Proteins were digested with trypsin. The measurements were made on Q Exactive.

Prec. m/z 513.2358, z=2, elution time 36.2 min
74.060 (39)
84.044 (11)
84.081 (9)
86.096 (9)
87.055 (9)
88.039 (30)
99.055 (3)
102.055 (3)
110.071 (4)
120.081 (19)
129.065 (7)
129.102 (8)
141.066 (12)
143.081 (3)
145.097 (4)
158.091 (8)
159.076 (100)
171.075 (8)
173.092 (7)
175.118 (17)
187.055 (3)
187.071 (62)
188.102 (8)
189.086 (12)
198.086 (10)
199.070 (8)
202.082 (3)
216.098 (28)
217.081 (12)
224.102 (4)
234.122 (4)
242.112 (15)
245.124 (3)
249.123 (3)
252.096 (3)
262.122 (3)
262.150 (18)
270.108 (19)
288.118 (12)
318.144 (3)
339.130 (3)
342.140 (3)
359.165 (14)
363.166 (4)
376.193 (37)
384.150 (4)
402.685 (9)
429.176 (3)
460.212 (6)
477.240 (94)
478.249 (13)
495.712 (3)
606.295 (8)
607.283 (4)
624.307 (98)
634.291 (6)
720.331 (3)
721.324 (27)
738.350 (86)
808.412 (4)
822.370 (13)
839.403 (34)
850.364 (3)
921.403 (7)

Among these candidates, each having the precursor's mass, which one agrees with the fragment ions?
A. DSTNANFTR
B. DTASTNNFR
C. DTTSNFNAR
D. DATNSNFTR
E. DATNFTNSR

E; DATNFTNSR. Count of matched b and y ions: 1 for A, 4 for B, 2 for C, 6 for D and 9 for E.

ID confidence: 0.99
Marked peaks: 159.08 [a2], 624.31 [y5], 477.24 [y4], 738.35 [y6], 187.07 [b2], 74.06 [Imm-T], 376.19 [y3], 839.40 [y7], 88.04 [a1], 216.10 [int TN], 721.32 [y6-NH3], 120.08 [Imm-F], 270.11 [b3-H2O], 262.15 [y2], 175.12 [y1], 359.17 [y3-NH3], 822.37 [y7-NH3], 288.12 [b3], 198.09 [int TN-H2O], 87.06 [Imm-N], 606.30 [y5-H2O], 158.09 [y1-NH3], 188.10 [int TN-CO], 173.09 [int AT], 460.21 [y4-NH3], 384.15 [b4-H2O], 607.28 [y5-NH3], 145.10 [int AT-CO], 363.17 [int TNF], 245.12 [y2-NH3], 249.12 [int FT], 202.08 [int NS]